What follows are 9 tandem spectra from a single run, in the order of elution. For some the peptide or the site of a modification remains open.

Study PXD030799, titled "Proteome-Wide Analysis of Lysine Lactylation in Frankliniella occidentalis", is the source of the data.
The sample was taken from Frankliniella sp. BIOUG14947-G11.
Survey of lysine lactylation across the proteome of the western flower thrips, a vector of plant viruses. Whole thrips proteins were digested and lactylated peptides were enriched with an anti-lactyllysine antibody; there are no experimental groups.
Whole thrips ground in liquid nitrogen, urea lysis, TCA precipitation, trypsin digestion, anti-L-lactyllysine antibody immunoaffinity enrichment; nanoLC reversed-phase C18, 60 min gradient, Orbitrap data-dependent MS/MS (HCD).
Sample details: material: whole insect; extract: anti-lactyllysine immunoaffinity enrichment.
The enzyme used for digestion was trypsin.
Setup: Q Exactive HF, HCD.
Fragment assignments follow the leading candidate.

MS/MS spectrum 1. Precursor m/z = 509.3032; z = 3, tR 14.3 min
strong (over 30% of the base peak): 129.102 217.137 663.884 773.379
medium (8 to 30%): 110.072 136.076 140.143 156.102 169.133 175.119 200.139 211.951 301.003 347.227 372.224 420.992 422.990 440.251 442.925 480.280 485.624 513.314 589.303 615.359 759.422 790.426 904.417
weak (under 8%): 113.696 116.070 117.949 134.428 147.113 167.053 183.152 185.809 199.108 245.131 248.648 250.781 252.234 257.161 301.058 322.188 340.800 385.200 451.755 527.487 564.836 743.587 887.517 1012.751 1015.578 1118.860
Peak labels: 129.10 y1-H2O, 663.88 y11^2, 759.42 y6, 200.14 b2, 485.62 y12^3, 347.23 y2, 615.36 y10^2, 442.93 y11^3, 440.25 PTLQ internal, 887.52 y7, 564.84 y9^2, 147.11 y1, 1015.58 y8
ID: AKPTLQKPVSEK(+72.02)K
Match probability: 0.90

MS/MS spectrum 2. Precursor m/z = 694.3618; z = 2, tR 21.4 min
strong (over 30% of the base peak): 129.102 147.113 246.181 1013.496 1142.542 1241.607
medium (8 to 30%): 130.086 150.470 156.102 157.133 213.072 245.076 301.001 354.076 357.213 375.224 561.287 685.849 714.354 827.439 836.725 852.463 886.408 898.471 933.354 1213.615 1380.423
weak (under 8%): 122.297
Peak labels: 1142.54 b9, 1013.50 b8, 147.11 y1, 246.18 y2, 1241.61 b10, 129.10 y1-H2O, 685.85 p-NH3^2, 130.09 y1-NH3, 714.35 b5, 898.47 b7, 375.22 y3, 827.44 b6, 245.08 DE internal, 357.21 y3-H2O, 561.29 y5, 1213.62 y10-H2O
ID: RENK(+72.02)NLADEVK
Match probability: 0.75

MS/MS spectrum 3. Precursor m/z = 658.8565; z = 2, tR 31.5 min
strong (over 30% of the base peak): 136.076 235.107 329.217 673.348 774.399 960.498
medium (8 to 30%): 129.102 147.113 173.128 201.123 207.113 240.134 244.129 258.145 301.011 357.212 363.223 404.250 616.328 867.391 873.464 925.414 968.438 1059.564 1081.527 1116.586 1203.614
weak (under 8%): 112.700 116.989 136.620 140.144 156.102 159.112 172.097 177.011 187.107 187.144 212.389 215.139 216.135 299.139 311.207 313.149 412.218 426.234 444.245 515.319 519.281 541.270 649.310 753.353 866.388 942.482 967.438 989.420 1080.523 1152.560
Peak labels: 960.50 y9, 774.40 y7, 673.35 y6, 329.22 y2-H2O, 240.13 b3-H2O, 129.10 y1-H2O, 258.15 b3, 404.25 y3, 1116.59 y11, 201.12 b2, 873.46 y8, 173.13 a2, 616.33 y5, 357.21 b4, 1203.61 y12, 147.11 y1, 244.13 SGV internal, 1059.56 y10, 426.23 b5-H2O, 942.48 y9-H2O, 444.25 b5, 187.11 VS internal, 519.28 y4, 159.11 VS-CO internal
ID: LSGVSVTGPDGK(+72.02)K
Match probability: 0.90

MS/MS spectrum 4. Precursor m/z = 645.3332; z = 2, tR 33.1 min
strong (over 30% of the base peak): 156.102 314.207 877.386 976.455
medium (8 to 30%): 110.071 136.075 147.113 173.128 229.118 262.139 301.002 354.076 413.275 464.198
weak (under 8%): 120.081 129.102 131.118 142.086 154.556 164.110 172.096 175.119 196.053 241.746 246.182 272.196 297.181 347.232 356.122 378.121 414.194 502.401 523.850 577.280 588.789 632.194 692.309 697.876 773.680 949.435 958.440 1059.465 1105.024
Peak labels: 976.46 y9, 314.21 b2, 877.39 y8, 413.28 b3, 464.20 y4, 147.11 y1, 229.12 DL internal, 262.14 y2, 577.28 y5, 129.10 y1-H2O, 692.31 y6, 414.19 GQDL internal, 297.18 b2-NH3, 588.79 y10^2, 958.44 y9-H2O
ID: LK(+72.02)VGQDLSDDK
Match probability: 0.90

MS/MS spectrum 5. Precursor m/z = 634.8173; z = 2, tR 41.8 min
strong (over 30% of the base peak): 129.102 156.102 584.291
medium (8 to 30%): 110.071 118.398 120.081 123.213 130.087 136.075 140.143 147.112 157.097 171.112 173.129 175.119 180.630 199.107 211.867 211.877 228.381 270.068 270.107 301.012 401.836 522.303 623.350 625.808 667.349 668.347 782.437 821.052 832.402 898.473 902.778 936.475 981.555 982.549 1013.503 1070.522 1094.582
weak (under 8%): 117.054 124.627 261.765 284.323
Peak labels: 584.29 y9^2, 1070.52 y8, 120.08 Imm-F, 171.11 a2, 175.12 y1, 1013.50 y7, 623.35 y4, 898.47 y6, 625.81 p-H2O^2, 199.11 b2, 270.11 PGD internal, 522.30 y3
ID: TPGDFQTK(+72.02)FR
Match probability: 0.90

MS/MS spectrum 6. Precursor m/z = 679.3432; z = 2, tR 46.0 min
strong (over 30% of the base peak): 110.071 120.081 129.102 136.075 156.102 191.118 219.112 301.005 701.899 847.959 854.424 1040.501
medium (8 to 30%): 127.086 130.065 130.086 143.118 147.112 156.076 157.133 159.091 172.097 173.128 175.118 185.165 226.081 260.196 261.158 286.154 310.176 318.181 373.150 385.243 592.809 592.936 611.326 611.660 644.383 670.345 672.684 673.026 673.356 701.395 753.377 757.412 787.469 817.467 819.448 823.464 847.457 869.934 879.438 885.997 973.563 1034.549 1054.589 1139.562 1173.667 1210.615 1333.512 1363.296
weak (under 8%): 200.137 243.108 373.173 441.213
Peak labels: 219.11 b2, 1040.50 y7, 120.08 Imm-F, 854.42 y6, 129.10 y1-H2O, 191.12 a2, 136.08 Imm-Y, 147.11 y1, 1139.56 y8, 159.09 Imm-W, 753.38 y5, 318.18 b3, 130.09 y1-NH3, 310.18 y2, 286.15 VW internal, 1210.62 y9
ID: FAVWTNK(+72.02)EYK
Match probability: 0.90

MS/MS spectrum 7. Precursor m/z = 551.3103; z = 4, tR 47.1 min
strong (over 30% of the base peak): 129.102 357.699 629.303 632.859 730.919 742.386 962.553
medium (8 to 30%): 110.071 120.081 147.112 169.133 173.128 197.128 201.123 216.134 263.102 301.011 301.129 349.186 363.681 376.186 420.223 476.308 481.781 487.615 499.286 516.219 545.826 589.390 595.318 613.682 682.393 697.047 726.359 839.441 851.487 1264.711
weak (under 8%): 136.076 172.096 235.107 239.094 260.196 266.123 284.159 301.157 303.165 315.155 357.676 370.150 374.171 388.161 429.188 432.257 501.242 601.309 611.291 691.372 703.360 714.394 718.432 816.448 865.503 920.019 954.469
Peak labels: 129.10 y1-H2O, 629.30 b5, 742.39 b6, 110.07 Imm-H, 173.13 a2, 120.08 Imm-F, 420.22 b7^2, 839.44 b7, 147.11 y1, 201.12 b2, 260.20 y2, 611.29 b5-H2O, 315.16 b5^2, 501.24 b4, 601.31 a5, 714.39 a6, 136.08 Imm-Y
ID: LSYHQLPVSSKPFEIK(+86.04)LK with an M+2 precursor
Match probability: 0.30
Next best: LSYHQLPVSSK(+86.04)PFEIKLK with an M+2 precursor [0.10]
The fragments leave the site open.

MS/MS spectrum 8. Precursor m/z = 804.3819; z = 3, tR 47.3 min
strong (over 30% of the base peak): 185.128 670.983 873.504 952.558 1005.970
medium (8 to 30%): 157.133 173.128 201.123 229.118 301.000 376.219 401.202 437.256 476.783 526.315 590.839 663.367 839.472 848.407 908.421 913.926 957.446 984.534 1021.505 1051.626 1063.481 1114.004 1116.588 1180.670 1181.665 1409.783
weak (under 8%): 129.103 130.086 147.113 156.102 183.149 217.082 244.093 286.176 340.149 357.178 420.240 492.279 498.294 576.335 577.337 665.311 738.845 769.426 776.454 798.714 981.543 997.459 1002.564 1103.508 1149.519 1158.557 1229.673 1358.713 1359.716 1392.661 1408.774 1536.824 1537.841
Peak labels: 1005.97 y17^2, 185.13 b2, 157.13 a2, 1063.48 y18^2, 957.45 y16^2, 1114.00 y19^2, 908.42 y8, 1021.51 y9, 913.93 y15^2, 401.20 b4, 1158.56 y10, 997.46 y17-NH3^2, 1149.52 y20^2, 1392.66 y12, 286.18 b3
ID: LATDPSM(+15.99)SK(+72.02)SFHLGQTEFNGR
Match probability: 0.80

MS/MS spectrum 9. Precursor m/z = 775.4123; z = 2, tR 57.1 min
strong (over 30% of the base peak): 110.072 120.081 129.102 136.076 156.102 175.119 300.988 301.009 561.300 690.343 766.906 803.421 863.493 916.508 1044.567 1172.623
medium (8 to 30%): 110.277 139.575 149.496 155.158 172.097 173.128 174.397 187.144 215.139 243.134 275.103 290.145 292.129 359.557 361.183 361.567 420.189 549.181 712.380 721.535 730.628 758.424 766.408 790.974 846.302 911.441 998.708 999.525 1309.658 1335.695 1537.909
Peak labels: 136.08 Imm-Y, 916.51 y7, 1044.57 y8, 803.42 y6, 766.91 p-NH3^2, 561.30 y4, 175.12 y1, 690.34 y5, 1172.62 y9, 215.14 b2, 292.13 YQ internal, 187.14 a2, 420.19 YQQ internal, 766.41 p-H2O^2, 1335.70 y10, 290.15 y2, 361.18 y3, 243.13 LE internal
ID: LTYQQLLEK(+72.02)ADR
Match probability: 0.90